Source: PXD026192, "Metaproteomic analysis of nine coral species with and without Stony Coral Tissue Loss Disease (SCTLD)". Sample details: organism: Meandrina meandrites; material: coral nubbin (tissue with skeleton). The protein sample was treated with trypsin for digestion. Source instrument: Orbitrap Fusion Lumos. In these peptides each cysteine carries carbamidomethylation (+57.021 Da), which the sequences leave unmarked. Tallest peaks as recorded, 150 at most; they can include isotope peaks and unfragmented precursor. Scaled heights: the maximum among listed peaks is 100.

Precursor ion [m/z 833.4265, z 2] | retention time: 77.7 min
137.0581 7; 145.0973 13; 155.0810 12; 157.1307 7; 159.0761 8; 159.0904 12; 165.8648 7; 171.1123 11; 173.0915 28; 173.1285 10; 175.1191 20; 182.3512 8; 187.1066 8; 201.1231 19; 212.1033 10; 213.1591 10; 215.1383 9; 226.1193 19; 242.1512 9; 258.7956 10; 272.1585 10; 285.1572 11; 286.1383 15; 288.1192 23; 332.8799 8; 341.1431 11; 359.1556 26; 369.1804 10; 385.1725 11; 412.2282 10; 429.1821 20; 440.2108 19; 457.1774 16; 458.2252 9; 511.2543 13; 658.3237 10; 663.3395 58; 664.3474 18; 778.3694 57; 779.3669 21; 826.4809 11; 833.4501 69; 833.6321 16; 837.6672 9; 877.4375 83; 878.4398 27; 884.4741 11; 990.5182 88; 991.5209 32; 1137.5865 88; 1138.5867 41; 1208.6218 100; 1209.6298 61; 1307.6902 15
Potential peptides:
  ATADVAFIVDSSGSIGR (very high)
Formula: C71H116N20O26 | Calculated monoisotopic mass: 1664.8370 Da | Precursor mass error: +0.9 ppm | Observed mass: 1664.838 Da | Residues the ladder does not order: A1-T2, A3-D4, S11-G16
Fragment matches:
| m/z | ion |
|---|---|
| 175.1191 | y1+ +R |
| 663.3395 | y7+ |
| 778.3694 | y8+ +D |
| 877.4375 | y9+ +V |
| 990.5182 | y10+ +I |
| 1137.5865 | y11+ +F |
| 1208.6218 | y12+ +A |
| 1307.6902 | y13+ +V |
| 173.0915 | b2+ +AT |
| 359.1556 | b4+ +AD |
| 458.2252 | b5+ +V |
| 155.0810 | b2-H2O+ |
| 226.1193 | b3-H2O+ |
| 341.1431 | b4-H2O+ |
| 440.2108 | b5-H2O+ |
| 511.2543 | b6-H2O+ |
| 658.3237 | b7-H2O+ |
| 145.0973 | a2+ |
| 171.1123 | internal-VA |
| 173.1285 | internal-SI-CO |
| 201.1231 | internal-SI |
| 213.1591 | internal-IV |
| 286.1383 | internal-ADV |
| 288.1192 | internal-TAD |
| 664.3474 | y7+ iso1 |
| 779.3669 | y8+ iso1 |
| 878.4398 | y9+ iso1 |
| 991.5209 | y10+ iso1 |
| 1138.5867 | y11+ iso1 |
| 1209.6298 | y12+ iso1 |